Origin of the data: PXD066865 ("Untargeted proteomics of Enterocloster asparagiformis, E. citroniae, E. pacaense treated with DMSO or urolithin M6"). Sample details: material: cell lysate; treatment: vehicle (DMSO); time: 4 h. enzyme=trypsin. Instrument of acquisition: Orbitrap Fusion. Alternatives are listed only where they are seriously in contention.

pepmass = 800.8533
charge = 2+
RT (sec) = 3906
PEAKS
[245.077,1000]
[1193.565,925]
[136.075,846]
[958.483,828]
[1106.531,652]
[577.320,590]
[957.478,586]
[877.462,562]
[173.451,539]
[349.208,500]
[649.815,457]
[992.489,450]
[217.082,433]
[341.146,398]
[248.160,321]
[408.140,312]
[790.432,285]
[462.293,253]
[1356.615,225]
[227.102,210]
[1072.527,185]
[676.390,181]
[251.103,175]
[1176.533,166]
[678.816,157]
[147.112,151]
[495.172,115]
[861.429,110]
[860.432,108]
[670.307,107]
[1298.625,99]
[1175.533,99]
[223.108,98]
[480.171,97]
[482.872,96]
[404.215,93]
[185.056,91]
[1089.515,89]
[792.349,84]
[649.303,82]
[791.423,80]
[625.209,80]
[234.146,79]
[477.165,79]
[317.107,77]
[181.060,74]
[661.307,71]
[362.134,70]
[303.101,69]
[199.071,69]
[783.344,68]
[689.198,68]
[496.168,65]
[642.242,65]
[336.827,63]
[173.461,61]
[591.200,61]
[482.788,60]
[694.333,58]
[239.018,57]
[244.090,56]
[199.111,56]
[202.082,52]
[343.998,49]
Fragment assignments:
136.075 → imm Y
147.112 → y1
202.082 → internal SN
217.082 → a2
223.108 → internal YS-CO
245.077 → b2
248.160 → y2
251.103 → internal YS
317.107 → internal SND
349.208 → y3
408.140 → b3
462.293 → y4
477.165 → b4-H2O
480.171 → internal YSND
495.172 → b4
577.320 → y5
591.200 → b5-H2O
670.307 → y12-NH3²⁺
676.390 → y6
678.816 → y12²⁺
790.432 → y7
860.432 → y8-NH3
861.429 → y8-NH3 13C
877.462 → y8
992.489 → y9
1089.515 → y10-NH3
1106.531 → y10
1176.533 → y11-NH3
1193.565 → y11
1356.615 → y12
Sequence: DEYSNDSNVDLTTK
ID confidence: 0.99
Theoretical neutral mass: 1599.6900 Da; Error: +1.3 ppm; Matched intensity: 64%; Backbone bonds with an ion: 12 of 13; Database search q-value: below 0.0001; Protein match: 4-hydroxy-3-methylbut-2-enyl diphosphate reductase (ispH, A0ABV1DDK4); Species: Enterocloster hominis; Observed mass: 1599.692 Da